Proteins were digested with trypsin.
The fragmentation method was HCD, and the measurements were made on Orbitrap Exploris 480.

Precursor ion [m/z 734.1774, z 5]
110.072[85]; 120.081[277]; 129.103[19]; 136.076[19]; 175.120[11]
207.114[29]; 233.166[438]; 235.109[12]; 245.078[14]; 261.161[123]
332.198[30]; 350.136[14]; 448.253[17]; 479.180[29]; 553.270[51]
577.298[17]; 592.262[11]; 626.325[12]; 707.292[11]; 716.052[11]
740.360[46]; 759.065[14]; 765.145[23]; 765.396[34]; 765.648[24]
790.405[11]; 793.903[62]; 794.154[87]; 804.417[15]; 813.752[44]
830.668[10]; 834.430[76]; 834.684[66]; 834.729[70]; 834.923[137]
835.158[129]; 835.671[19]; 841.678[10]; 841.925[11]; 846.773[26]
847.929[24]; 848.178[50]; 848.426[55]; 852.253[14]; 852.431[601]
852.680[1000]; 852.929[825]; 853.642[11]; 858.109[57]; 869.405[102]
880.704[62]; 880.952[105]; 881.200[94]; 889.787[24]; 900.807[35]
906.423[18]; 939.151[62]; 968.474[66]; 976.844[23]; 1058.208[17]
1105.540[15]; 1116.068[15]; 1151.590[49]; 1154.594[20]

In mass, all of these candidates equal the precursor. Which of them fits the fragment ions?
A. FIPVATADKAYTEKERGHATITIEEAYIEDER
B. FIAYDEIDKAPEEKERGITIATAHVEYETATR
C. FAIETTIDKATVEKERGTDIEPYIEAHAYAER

Choice B (FIAYDEIDKAPEEKERGITIATAHVEYETATR).

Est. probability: 0.99
Peak identities:
imm(H)	110.072
imm(F)	120.081
imm(Y)	136.076
y1	175.120
a2	233.166
b2	261.161
b3	332.198
AYD internal	350.136
y4	448.253
AYDE internal	479.180
y9^2	553.270
y5	577.298
y19^3	716.052
y6	740.360
y20^3	759.065
y22^3	834.430
y23^3	858.109
y7	869.405
y24^3	900.807
y25^3	939.151
y8	968.474
y26^3	976.844
y28^3	1058.208
y9	1105.540
b20-NH3^2	1151.590